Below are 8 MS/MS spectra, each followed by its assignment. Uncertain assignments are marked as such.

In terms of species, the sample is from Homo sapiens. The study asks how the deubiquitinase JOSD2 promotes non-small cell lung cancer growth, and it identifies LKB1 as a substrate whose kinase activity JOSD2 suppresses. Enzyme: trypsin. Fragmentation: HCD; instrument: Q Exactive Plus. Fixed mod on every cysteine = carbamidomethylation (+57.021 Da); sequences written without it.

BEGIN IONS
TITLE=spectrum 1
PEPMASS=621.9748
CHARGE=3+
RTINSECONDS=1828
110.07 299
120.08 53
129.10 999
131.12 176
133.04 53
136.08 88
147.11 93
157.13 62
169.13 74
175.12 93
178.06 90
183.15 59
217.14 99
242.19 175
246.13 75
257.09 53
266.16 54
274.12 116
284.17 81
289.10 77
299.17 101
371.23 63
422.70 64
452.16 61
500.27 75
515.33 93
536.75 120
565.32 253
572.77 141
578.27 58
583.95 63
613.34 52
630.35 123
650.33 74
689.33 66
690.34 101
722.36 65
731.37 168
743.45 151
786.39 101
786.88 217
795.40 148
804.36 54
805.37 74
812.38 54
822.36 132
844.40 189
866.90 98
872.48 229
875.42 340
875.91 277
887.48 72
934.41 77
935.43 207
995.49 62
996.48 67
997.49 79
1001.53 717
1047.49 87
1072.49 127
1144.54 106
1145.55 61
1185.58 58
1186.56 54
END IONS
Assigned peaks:
- y1 +K, 147.11
- y2 +H, 284.17
- y6, 822.36
- y7 +L, 935.43
- y8 +H, 1072.49
- y8(2+), 536.75
- y9 +L, 1185.58
- y11(2+) +YL, 731.37
- y12(2+) +Q, 795.40
- y13(2+) +C, 875.42
- y13(3+), 583.95
- b2 +IC, 274.12
- y1-18, 129.10
- y2-18, 266.16
- y6-18, 804.36
- y11-18(2+), 722.36
- y12-18(2+), 786.39
- y12-17(2+), 786.88
- y13-17(2+), 866.90
- a2, 246.13
- int CQY, 452.16
- immonium H, 110.07
- immonium C(cam), 133.04
- immonium Y, 136.08
- y6-18 13C, 805.37
Top candidate: ICQYLLHLCSYQHK selected as M+1 - 99%
Calculated monoisotopic mass: 1861.8967 Da

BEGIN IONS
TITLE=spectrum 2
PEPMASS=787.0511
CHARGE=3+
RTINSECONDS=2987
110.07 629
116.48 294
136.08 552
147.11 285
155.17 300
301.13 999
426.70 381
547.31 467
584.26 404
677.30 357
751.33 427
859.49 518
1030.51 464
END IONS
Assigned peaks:
- y1 +K, 147.11
- y5, 547.31
- y8 +VVN, 859.49
- b2 +YH, 301.13
- b7(2+), 426.70
- b10(2+) +AED, 584.26
- b11(2+) +W, 677.30
- immonium H, 110.07
- immonium Y, 136.08
Top candidate: YHIN[Deamidated]SVHAEDWFVVNPTTTK - 80%; none of these - 20%

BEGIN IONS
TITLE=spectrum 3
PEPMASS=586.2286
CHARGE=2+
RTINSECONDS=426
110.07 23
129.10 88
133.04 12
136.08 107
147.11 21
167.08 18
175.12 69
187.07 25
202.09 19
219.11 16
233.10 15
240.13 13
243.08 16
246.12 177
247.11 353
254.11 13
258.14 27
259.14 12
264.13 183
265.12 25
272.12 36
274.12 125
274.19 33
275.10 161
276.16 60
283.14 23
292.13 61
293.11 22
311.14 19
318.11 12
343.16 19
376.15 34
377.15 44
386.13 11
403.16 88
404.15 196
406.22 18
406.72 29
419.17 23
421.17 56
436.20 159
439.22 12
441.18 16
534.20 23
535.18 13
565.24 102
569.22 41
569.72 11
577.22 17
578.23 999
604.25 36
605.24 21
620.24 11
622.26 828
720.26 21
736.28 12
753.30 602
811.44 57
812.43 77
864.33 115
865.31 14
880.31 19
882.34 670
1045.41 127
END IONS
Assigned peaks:
- y1 +R, 175.12
- y2 +T, 276.16
- y3 +C, 436.20
- y4 +E, 565.24
- y5 +G, 622.26
- b2 +QY, 292.13
- b3 +E[Dehydrated], 403.16
- y2-17, 259.14
- y3-17, 419.17
- y5-18, 604.25
- y5-17, 605.24
- y6-18(2+), 376.15
- b2-18, 274.12
- b2-17, 275.10
- b3-17, 386.13
- a2, 264.13
- p-18(2+), 577.22
- immonium C(cam), 133.04
- immonium Y, 136.08
Top candidate: QYE[Dehydrated]M[Oxidation]GECTR - 90%
Calculated monoisotopic mass: 1170.4434 Da
Error: -0.6 ppm

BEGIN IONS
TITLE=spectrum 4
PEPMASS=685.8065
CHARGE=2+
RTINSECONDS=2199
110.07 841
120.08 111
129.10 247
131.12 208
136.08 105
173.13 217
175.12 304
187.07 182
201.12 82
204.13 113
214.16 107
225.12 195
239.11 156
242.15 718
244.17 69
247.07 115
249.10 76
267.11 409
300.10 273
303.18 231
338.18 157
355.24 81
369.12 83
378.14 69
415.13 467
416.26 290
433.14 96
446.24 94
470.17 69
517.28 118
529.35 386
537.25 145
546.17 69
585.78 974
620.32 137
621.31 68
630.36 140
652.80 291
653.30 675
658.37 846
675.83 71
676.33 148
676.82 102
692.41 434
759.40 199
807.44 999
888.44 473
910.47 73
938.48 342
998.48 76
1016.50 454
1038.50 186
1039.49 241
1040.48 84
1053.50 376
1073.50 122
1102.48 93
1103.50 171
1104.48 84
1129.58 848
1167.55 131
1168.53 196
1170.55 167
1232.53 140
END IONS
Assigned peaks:
- y1 +R, 175.12
- y2 +Q, 303.18
- y3 +I, 416.26
- y4 +I, 529.35
- y5 +Y, 692.41
- y6 +N[Deamidated], 807.44
- y7 +M, 938.48
- y8 +D, 1053.50
- b2 +EG, 187.07
- b4 +MD, 433.14
- b3-18, 300.10
- b4-18, 415.13
- b5-18, 546.17
- int IIQ, 355.24
- immonium Y, 136.08
Top candidate: EGMDMN[Deamidated]YIIQR - 99%
Calculated monoisotopic mass: 1369.6006 Da
Error: -1.6 ppm

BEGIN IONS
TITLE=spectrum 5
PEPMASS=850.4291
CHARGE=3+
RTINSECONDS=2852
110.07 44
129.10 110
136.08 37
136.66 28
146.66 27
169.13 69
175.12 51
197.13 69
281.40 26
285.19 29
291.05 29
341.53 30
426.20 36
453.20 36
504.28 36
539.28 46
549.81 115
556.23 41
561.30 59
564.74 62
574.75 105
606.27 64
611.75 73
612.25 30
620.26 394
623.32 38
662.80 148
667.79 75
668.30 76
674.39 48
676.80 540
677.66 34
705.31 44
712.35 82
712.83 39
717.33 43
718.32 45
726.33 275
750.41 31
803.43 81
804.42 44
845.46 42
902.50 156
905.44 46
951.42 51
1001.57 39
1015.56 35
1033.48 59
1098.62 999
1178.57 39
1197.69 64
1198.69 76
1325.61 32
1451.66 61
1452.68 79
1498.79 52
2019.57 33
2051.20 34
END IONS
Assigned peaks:
- y1 +R, 175.12
- y4 +ISE, 504.28
- y5 +G, 561.30
- y6 +I, 674.39
- y7 +E, 803.43
- y8 +V, 902.50
- y9 +V, 1001.57
- y10 +P, 1098.62
- y10(2+), 549.81
- y11 +V, 1197.69
- b8, 951.42
- b9(2+) +C, 556.23
- b10(2+) +Q, 620.26
- b11(2+) +L, 676.80
- b12 +V, 1451.66
- b12(2+), 726.33
- b4-17, 453.20
- b11-18(2+), 667.79
- b12-18(2+), 717.33
- int VP-28, 169.13
- int VP, 197.13
- immonium H, 110.07
- b11-18(2+) 13C, 668.30
- y11 13C, 1198.69
Top candidate: KPEDN[Deamidated]HTQCQLVPVVEIGISER - 75%; KPEDNHTQ[Deamidated]CQLVPVVEIGISER - 15%

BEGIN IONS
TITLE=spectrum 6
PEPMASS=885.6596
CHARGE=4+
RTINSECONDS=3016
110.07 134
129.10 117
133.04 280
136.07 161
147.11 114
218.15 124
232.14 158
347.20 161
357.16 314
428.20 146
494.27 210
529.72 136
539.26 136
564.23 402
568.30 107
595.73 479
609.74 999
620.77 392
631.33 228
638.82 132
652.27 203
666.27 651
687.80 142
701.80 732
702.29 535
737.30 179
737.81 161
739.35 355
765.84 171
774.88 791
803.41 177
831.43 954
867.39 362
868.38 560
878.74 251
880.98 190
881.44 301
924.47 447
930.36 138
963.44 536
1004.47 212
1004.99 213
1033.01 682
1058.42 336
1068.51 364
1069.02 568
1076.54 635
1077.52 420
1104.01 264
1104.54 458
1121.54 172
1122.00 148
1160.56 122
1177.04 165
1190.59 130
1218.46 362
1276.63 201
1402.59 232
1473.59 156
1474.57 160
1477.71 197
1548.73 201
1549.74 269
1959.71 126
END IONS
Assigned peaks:
- y3 +TAR, 347.20
- y4 +F, 494.27
- y5 +H, 631.33
- y7 +TA, 803.41
- y8 +C, 963.44
- y9 +I, 1076.54
- y11 +SI, 1276.63
- y11(2+), 638.82
- y13 +SN, 1477.71
- y13(2+), 739.35
- y14 +A, 1548.73
- y14(2+), 774.88
- y15(2+) +I, 831.43
- y17(2+) +SV, 924.47
- y18(2+) +C, 1004.47
- y19(2+) +G, 1033.01
- y20(2+) +A, 1068.51
- y21(2+) +A, 1104.01
- y22(2+) +L, 1160.56
- b3 +CPV, 357.16
- b4 +A, 428.20
- b10, 1058.42
- b10(2+), 529.72
- b11 +C, 1218.46
- b11(2+), 609.74
- b12(2+) +L, 666.27
- b13 +A, 1402.59
- b13(2+), 701.80
- b14 +A, 1473.59
- b14(2+), 737.30
- b15(2+) +G, 765.84
- a1, 133.04
- immonium H, 110.07
- immonium Y, 136.07
- y20(2+) 13C, 1069.02
- y14 13C, 1549.74
Top candidate: CPVAYHSGDACLAAGCSVIASNSIICTAHFTAR selected as M+2 - 99%
Calculated monoisotopic mass: 3536.6057 Da

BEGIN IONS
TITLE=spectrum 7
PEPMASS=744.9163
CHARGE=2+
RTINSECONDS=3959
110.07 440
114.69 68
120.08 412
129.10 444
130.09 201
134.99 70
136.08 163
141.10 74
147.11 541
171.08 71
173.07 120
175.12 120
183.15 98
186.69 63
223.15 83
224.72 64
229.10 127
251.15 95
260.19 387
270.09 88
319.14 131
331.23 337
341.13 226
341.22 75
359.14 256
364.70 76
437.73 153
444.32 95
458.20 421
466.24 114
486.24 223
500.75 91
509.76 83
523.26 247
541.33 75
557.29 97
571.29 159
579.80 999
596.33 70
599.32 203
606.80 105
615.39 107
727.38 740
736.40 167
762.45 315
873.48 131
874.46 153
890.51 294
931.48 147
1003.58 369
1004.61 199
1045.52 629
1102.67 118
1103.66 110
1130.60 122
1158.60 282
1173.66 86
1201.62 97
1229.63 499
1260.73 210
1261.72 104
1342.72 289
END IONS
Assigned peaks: no assignments
Top candidate: no confident match

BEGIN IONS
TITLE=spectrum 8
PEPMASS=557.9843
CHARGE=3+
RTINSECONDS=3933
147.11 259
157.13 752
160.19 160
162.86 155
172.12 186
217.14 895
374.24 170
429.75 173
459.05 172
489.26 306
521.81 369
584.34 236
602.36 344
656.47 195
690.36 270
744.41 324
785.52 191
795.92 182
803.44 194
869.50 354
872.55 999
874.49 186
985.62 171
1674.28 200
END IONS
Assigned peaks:
- y1 +K, 147.11
- y3 +NL, 374.24
- y5 +LN[Ammonia-loss], 584.34
- y8 +ATL, 869.50
- y14(2+), 744.41
- b7, 690.36
- b8 +L, 803.44
- b9 +A, 874.49
- a2, 157.13
Top candidate: AIGPHDVLATLLN[Ammonia-loss]NLK - 30%; AIGPHDVLATLLNN[Ammonia-loss]LK - 5%; none of these - 65%